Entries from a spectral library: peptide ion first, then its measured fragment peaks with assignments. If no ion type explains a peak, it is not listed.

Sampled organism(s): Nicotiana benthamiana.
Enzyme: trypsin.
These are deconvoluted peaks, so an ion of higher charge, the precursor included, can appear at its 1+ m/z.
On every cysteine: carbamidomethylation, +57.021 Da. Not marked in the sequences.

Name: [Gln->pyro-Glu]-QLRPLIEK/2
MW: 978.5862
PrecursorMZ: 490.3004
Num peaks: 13
102.055 8 imm(E)
129.102 24 y1-H2O
130.086 14 y1-NH3
147.113 27 y1
258.145 10 y2-H2O
276.154 7 y2
563.363 6 a5
591.361 16 b5
676.450 12 a6
704.445 25 b6
805.492 9 a7
833.487 28 b7
979.594 100 precursor
Confidence: probable